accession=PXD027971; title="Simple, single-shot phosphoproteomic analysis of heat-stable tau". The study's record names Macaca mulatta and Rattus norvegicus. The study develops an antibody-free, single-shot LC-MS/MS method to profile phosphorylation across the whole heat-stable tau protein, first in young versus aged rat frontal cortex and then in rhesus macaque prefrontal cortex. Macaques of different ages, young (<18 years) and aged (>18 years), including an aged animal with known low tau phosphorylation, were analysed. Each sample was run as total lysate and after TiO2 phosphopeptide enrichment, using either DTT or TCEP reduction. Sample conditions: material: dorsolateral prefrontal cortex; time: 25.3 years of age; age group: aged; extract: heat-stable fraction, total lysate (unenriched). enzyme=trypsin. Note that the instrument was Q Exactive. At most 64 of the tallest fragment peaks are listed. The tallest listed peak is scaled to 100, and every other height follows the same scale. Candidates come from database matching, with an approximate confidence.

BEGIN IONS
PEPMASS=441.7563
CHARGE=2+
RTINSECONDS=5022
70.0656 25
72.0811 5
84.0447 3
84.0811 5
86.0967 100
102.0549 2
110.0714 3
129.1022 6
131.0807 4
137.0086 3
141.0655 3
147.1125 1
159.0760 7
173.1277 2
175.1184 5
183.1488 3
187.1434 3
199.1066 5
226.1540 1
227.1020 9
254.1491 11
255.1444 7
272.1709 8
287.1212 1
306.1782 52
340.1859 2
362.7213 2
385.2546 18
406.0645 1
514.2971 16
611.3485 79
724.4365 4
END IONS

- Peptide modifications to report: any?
  No, none.

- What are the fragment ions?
  y1 175.1184, y2 272.1709, y3 385.2546, y4 514.2971, y5 2+ 306.1782, y6 724.4365, y6 2+ 362.7213, b2 159.0760, y2-NH3 255.1444, b2-H2O 141.0655, b3-H2O 254.1491, a2 131.0807, int PE-CO 199.1066, int PE 227.1020, int LPE 340.1859, immonium P 70.0656, immonium E-H2O 84.0447, immonium L/I 86.0967, immonium E 102.0549

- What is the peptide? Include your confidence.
  * ASLPELPR | 0.99

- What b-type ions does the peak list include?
  b2.

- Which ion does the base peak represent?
  The peak at m/z 86.0967 is the ion immonium L/I, which here means the immonium ion of leucine or isoleucine.

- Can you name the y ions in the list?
  y1, y2, y3, y4, y5 and y6.

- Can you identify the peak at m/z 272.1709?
  The ion at m/z 272.1709 is y2, corresponding to the last 2 residues (PR), charge 1+.